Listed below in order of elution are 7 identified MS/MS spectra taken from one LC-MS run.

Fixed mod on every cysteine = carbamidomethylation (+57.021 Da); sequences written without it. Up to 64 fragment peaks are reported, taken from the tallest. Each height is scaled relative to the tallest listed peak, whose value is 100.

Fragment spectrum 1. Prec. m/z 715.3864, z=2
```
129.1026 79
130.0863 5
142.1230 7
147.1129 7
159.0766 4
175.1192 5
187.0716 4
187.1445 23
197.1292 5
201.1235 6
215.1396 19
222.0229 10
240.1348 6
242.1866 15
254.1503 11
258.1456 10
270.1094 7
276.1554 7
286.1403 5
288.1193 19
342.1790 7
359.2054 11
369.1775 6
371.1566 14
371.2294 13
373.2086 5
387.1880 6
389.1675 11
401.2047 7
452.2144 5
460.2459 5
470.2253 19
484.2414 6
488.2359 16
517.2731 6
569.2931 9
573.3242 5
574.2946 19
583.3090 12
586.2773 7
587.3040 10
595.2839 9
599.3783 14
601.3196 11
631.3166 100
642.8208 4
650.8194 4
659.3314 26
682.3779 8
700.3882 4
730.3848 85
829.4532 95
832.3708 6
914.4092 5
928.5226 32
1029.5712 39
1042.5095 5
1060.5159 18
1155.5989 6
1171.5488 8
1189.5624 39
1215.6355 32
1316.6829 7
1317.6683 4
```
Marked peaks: 159.0766 [internal TG] | 175.1192 [y_1] | 187.0716 [internal GE] | 187.1445 [a_2] | 197.1292 [b_2-H2O] | 201.1235 [internal TV] | 215.1396 [b_2] | 254.1503 [b_3-H2O] | 270.1094 [internal TGE-H2O] | 286.1403 [internal TPS] | 288.1193 [internal TGE] | 342.1790 [y_3-NH3] | 359.2054 [y_3] | 373.2086 [a_4] | 387.1880 [internal GETV] | 389.1675 [internal TGET] | 401.2047 [b_4] | 484.2414 [b_5-H2O] | 517.2731 [y_5] | 573.3242 [a_6] | 574.2946 [y_6] | 583.3090 [b_6-H2O] | 601.3196 [b_6] | 631.3166 [y_7] | 682.3779 [b_7-H2O] | 700.3882 [b_7] | 730.3848 [y_8] | 829.4532 [y_9] | 928.5226 [y_10] | 1029.5712 [y_11] | 1215.6355 [y_13] | 1316.6829 [y_14]
Match: ITGETVVVGGGTPSR (confidence 0.99)
Modified residues: none; Intensity explained: 61%

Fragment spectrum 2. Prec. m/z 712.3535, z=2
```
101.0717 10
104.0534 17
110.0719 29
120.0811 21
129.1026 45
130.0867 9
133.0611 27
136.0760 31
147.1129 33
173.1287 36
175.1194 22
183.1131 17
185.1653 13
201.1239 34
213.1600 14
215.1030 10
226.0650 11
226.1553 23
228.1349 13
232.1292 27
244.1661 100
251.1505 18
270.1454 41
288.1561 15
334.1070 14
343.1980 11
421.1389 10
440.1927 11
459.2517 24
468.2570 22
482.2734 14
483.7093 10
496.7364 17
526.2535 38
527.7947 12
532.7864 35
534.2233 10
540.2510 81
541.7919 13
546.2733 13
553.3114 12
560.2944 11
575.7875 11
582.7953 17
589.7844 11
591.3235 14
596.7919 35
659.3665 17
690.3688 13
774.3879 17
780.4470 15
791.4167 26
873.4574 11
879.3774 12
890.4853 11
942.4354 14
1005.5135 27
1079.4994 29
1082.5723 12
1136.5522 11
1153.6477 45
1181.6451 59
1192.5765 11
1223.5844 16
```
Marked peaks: 104.0534 [imm M] | 110.0719 [imm H] | 133.0611 [y_1] | 173.1287 [a_2] | 183.1131 [b_2-H2O] | 185.1653 [internal LV-CO] | 201.1239 [b_2] | 213.1600 [internal LV] | 215.1030 [y_2-NH3] | 232.1292 [y_2] | 251.1505 [internal HL] | 270.1454 [b_3-H2O] | 288.1561 [b_3] | 334.1070 [internal SMD] | 421.1389 [internal SSMD] | 482.2734 [y_4] | 534.2233 [b_5] | 540.2510 [b_10 2+] | 553.3114 [y_5] | 596.7919 [b_11 2+] | 690.3688 [y_6] | 774.3879 [y_7-NH3] | 791.4167 [y_7] | 873.4574 [y_8-NH3] | 890.4853 [y_8] | 942.4354 [b_9] | 1005.5135 [y_9] | 1079.4994 [b_10] | 1136.5522 [y_10] | 1192.5765 [b_11] | 1223.5844 [y_11]
Match: LSSMDVTHAHLVN (confidence 0.99)
Modified residues: none; Intensity explained: 47%

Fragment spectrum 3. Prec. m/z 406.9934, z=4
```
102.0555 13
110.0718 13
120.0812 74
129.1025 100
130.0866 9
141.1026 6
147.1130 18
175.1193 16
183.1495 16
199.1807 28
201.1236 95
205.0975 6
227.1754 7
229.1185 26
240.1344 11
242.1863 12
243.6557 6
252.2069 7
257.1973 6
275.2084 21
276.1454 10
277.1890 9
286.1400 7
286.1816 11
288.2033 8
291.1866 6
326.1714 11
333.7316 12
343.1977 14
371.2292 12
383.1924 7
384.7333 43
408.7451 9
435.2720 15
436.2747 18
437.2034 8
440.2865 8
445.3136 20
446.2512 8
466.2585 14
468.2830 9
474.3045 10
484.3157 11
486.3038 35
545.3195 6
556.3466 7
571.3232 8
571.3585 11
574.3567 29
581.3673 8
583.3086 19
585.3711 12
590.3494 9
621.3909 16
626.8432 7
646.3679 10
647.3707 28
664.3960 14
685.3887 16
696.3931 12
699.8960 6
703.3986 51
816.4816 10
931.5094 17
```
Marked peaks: 102.0555 [imm E] | 129.1025 [y_1-H2O] | 130.0866 [y_1-NH3] | 147.1130 [y_1] | 199.1807 [a_2] | 227.1754 [b_2] | 257.1973 [y_2-H2O] | 275.2084 [y_2] | 291.1866 [b_5 2+] | 326.1714 [internal PID] | 343.1977 [y_6-H2O 2+] | 371.2292 [internal IKE] | 408.7451 [y_7 2+] | 445.3136 [y_4] | 466.2585 [y_8 2+] | 468.2830 [internal IKEP] | 484.3157 [b_4] | 556.3466 [y_5-H2O] | 571.3232 [y_10 2+] | 574.3567 [y_5] | 581.3673 [b_5] | 626.8432 [y_11-H2O 2+] | 685.3887 [y_6-H2O] | 699.8960 [y_12 2+] | 703.3986 [y_6] | 816.4816 [y_7] | 931.5094 [y_8]
Match: IIKEPIDIEEGIKK (confidence 0.99)
Modified residues: none; Intensity explained: 43%

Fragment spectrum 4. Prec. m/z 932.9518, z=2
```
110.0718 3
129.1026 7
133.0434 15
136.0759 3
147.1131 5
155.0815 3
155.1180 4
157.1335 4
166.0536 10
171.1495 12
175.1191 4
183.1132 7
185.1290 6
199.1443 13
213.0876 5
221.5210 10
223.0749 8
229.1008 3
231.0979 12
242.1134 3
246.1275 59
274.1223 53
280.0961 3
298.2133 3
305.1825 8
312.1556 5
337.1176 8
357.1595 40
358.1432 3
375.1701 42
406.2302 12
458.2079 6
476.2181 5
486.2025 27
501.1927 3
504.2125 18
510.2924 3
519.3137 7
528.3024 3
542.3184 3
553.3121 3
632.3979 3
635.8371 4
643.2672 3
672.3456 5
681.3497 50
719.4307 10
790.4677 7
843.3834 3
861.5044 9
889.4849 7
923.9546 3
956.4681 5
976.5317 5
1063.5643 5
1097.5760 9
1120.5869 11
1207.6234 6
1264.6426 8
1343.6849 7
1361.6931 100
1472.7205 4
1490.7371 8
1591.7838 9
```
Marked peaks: 129.1026 [y_1-H2O] | 133.0434 [a_1] | 147.1131 [y_1] | 155.0815 [internal PG] | 213.0876 [internal TE-H2O] | 231.0979 [internal TE] | 242.1134 [internal PGS] | 246.1275 [a_2] | 274.1223 [b_2] | 305.1825 [y_3] | 357.1595 [b_3-H2O] | 375.1701 [b_3] | 406.2302 [y_4] | 476.2181 [a_4] | 486.2025 [b_4-H2O] | 501.1927 [internal PGSGSD] | 504.2125 [b_4] | 519.3137 [y_5] | 632.3979 [y_6] | 672.3456 [y_15-H2O 2+] | 681.3497 [y_15 2+] | 719.4307 [y_7] | 790.4677 [y_8] | 861.5044 [y_9] | 923.9546 [parent-H2O 2+] | 976.5317 [y_10] | 1063.5643 [y_11] | 1120.5869 [y_12] | 1207.6234 [y_13] | 1264.6426 [y_14] | 1343.6849 [y_15-H2O] | 1361.6931 [y_15] | 1472.7205 [y_16-H2O] | 1490.7371 [y_16] | 1591.7838 [y_17]
Match: CLTEPGSGSDAASLLTSAK (confidence 0.99)
Modified residues: only the fixed ones; Intensity explained: 78%

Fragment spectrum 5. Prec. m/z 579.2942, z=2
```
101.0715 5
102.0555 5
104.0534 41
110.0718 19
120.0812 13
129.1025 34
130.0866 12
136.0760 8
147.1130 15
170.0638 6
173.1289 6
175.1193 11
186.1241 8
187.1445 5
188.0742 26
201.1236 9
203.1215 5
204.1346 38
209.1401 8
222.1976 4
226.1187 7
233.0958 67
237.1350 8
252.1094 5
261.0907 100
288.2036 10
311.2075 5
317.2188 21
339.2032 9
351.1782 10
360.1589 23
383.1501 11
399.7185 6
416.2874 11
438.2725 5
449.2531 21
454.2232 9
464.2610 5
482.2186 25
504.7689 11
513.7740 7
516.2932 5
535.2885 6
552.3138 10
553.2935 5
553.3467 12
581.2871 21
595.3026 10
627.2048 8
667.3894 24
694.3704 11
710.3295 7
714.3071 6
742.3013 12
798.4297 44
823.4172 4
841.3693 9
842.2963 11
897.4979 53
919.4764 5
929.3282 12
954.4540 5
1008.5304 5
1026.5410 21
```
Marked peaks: 102.0555 [imm E] | 104.0534 [imm M] | 110.0718 [imm H] | 129.1025 [y_1-H2O] | 130.0866 [y_1-NH3] | 147.1130 [y_1] | 186.1241 [y_2-H2O] | 204.1346 [y_2] | 209.1401 [internal HV-CO] | 233.0958 [a_2] | 237.1350 [internal HV] | 252.1094 [internal NH] | 261.0907 [b_2] | 317.2188 [y_3] | 351.1782 [internal NHV] | 360.1589 [b_3] | 383.1501 [internal MNH] | 399.7185 [y_7 2+] | 416.2874 [y_4] | 449.2531 [y_8 2+] | 464.2610 [internal NHVL] | 482.2186 [internal VMNH] | 504.7689 [y_9-H2O 2+] | 513.7740 [y_9 2+] | 553.3467 [y_5] | 667.3894 [y_6] | 714.3071 [a_6] | 742.3013 [b_6] | 798.4297 [y_7] | 841.3693 [b_7] | 897.4979 [y_8] | 954.4540 [b_8] | 1008.5304 [y_9-H2O] | 1026.5410 [y_9]
Match: MEVMNHVLGK (confidence 0.99)
Modified residues: none; Intensity explained: 73%

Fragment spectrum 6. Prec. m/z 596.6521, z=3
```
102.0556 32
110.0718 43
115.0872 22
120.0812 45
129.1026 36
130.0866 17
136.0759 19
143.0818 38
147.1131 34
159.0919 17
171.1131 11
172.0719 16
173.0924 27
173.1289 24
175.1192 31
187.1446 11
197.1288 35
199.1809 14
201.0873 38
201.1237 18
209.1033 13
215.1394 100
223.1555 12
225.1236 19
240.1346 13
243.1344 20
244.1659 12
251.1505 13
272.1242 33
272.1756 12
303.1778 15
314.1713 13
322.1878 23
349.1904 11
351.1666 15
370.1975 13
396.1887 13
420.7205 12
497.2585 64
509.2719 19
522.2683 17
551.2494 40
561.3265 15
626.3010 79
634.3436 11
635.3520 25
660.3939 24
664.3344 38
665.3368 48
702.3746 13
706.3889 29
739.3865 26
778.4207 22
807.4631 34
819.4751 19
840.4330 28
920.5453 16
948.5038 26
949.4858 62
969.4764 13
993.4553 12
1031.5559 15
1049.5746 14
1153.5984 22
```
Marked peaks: 102.0556 [imm E] | 110.0718 [imm H] | 173.0924 [a_2] | 175.1192 [y_1] | 201.0873 [b_2] | 303.1778 [y_2] | 314.1713 [b_3] | 322.1878 [internal IAH] | 370.1975 [y_6 2+] | 420.7205 [y_7 2+] | 497.2585 [y_4] | 522.2683 [b_5] | 626.3010 [y_5] | 635.3520 [b_6] | 702.3746 [y_12 2+] | 706.3889 [b_7] | 739.3865 [y_6] | 819.4751 [b_8] | 840.4330 [y_7] | 969.4764 [y_8] | 1031.5559 [b_10-H2O] | 1153.5984 [y_10]
Match: AEIAHIALETLEGHQR (confidence 0.99)
Modified residues: none; Intensity explained: 37%

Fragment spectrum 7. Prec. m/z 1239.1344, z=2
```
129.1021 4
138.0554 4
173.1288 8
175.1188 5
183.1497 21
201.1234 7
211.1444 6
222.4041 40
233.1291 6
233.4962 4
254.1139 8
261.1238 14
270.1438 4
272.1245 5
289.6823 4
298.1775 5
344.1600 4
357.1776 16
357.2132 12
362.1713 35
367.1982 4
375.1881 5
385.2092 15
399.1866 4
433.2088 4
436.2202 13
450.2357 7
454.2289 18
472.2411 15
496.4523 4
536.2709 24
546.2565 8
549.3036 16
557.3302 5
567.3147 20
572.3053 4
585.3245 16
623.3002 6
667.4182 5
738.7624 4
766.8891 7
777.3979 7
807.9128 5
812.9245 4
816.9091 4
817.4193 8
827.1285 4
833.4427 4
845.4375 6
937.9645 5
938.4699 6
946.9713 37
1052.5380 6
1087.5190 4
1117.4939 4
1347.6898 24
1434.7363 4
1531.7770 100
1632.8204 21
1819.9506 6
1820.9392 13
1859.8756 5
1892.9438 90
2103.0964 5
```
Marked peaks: 173.1288 [a_2] | 183.1497 [internal PI-CO] | 201.1234 [b_2] | 211.1444 [internal PI] | 233.1291 [internal PY-CO] | 254.1139 [internal SSP-H2O] | 261.1238 [internal PY] | 270.1438 [b_3-H2O] | 272.1245 [internal SSP] | 298.1775 [internal SPI] | 344.1600 [internal PYT-H2O] | 357.1776 [b_4-H2O] | 362.1713 [internal PYT] | 375.1881 [b_4] | 385.2092 [internal SSPI] | 454.2289 [b_5-H2O] | 472.2411 [b_5] | 536.2709 [y_5] | 546.2565 [internal PYTPS] | 557.3302 [a_6] | 567.3147 [b_6-H2O] | 572.3053 [internal PIPYT] | 585.3245 [b_6] | 623.3002 [y_6] | 807.9128 [y_16-H2O 2+] | 816.9091 [y_16 2+] | 833.4427 [y_8] | 845.4375 [b_8] | 937.9645 [y_18-H2O 2+] | 938.4699 [y_18-NH3 2+] | 946.9713 [y_18 2+] | 1347.6898 [y_13] | 1434.7363 [y_14] | 1531.7770 [y_15] | 1632.8204 [y_16] | 1892.9438 [y_18] | 2103.0964 [y_20]
Match: TVSSPIPYTPSPSSSRPISPGLSY (confidence 0.90)
Modified residues: none; Intensity explained: 74%

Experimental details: The analysed material came from Homo sapiens. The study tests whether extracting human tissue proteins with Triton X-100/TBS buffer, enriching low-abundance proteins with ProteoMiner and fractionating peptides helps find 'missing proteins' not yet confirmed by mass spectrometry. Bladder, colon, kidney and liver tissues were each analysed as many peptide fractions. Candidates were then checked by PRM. The sample: material: kidney tissue; method: LC-MS/MS, Q Exactive HF. Fragmentation by HCD.